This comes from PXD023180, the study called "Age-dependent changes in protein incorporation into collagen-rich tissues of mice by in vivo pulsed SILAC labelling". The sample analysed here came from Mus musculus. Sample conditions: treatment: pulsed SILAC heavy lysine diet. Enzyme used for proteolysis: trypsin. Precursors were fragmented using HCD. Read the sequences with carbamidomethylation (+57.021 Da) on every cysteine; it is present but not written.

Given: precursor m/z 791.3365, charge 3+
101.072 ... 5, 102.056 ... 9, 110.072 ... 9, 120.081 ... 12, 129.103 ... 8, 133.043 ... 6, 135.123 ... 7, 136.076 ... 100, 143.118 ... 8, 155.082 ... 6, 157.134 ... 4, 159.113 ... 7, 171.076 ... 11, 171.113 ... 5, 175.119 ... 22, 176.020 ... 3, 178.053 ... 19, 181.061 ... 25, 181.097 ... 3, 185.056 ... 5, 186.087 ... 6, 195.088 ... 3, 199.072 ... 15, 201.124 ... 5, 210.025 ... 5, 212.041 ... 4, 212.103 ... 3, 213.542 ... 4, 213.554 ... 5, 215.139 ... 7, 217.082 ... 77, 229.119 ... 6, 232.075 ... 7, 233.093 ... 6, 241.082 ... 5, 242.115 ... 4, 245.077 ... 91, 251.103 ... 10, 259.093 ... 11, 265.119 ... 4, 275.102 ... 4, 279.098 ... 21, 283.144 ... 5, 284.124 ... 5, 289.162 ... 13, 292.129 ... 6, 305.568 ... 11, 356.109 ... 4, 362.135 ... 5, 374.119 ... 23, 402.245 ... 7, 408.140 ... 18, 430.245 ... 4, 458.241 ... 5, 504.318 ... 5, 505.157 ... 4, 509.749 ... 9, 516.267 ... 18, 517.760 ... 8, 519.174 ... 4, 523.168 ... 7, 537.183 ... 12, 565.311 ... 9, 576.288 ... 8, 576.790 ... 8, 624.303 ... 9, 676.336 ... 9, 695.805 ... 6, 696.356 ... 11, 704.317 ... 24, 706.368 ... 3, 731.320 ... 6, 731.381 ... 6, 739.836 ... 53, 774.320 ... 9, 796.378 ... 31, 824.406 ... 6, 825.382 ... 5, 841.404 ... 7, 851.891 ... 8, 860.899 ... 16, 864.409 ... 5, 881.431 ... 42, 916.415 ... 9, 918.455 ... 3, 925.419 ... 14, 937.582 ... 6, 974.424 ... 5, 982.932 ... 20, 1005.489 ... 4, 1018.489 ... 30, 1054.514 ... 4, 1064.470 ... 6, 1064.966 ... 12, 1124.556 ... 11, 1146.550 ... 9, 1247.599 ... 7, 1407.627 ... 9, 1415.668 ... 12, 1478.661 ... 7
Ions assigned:
175.119 y1
289.162 y2
402.245 y3
565.311 y4
696.356 y5
824.406 y6
881.431 y7
1018.489 y8
509.749 y8²⁺
1146.550 y9
1247.599 y10
624.303 y10²⁺
1407.627 y11
704.317 y11²⁺
1478.661 y12
739.836 y12²⁺
796.378 y13²⁺
860.899 y14²⁺
925.419 y15²⁺
982.932 y16²⁺
1064.470 y17²⁺
245.077 b2
408.140 b3
523.168 b4
864.409 y7-NH3
695.805 y11-NH3²⁺
731.320 y12-NH3²⁺
851.891 y14-H2O²⁺
916.415 y15-H2O²⁺
974.424 y16-NH3²⁺
505.157 b4-H2O
217.082 a2
186.087 internal GQ
195.088 internal HG
232.075 internal AC
241.082 internal EE-H2O
251.103 internal YD-CO
259.093 internal EE
279.098 internal YD
356.109 internal DEE-H2O
374.119 internal DEE
537.183 internal EYDE
101.072 imm. Q
102.056 imm. E
110.072 imm. H
133.043 imm. C(cam)
136.076 imm. Y
1064.966 y17²⁺ iso1
First choice: DEYDEEIACTQHGQMYLNR
Certainty: confident, 99%
Mods: only the fixed ones
Calculated mass: 2370.9845 Da
Matched intensity: 70%
Bonds covered: 17 of 18
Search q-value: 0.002
From protein: Collagen alpha-2(V) chain (Col5a2, Q3U962)
Residues: 32-50
Neutral mass: 2370.988 Da